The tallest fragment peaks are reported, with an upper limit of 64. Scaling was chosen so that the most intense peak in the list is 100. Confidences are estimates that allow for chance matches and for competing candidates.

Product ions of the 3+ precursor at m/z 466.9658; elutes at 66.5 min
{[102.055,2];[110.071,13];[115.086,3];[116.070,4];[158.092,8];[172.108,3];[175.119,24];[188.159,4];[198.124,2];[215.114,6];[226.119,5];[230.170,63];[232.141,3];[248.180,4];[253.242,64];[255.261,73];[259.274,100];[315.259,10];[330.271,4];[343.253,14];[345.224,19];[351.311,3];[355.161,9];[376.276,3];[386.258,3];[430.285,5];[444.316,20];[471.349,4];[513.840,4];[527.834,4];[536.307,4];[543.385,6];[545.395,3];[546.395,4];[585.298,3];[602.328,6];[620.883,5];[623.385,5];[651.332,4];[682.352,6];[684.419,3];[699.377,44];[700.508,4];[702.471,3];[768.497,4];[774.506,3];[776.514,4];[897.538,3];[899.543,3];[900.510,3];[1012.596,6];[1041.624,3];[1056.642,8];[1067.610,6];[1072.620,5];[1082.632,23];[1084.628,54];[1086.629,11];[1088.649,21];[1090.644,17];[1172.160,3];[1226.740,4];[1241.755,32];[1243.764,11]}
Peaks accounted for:
  175.119 y1
  232.141 y2
  345.224 y3
  602.328 y5
  699.377 y6
  1056.642 y7
  343.253 b1
  700.508 b2
  527.834 b5 2+
  158.092 y1-NH3
  215.114 y2-NH3
  585.298 y5-NH3
  682.352 y6-NH3
  315.259 a1
  102.055 imm. E
  230.170 tag ion
Call: [+229.1629]-IK[+229.1629]PQEIGR
Probability correct: 0.99
Modifications: a TMT 6/10/11-plex tag on the N-terminus and a TMT 6/10/11-plex tag on K2; Calculated mass: 1397.8760 Da; Error: -0.3 ppm; Backbone bonds with an ion: 6 of 7; Protein: Filamin (MGAL_10B000650, A0A8B6DL76); Residues: 1892-1899; Precursor neutral mass: 1397.876 Da

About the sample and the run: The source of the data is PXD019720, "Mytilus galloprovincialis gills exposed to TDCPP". The biological material was derived from Mytilus galloprovincialis. Conditions of this sample: run type: fraction series; material: gills; mixed conditions: control, solvent control (acetone) and TDCPP 10 µg/L at 7 and 28 days; extract: high pH reversed-phase peptide fraction; fraction: fraction 7. Protease used: trypsin. MS used: LTQ Orbitrap Elite.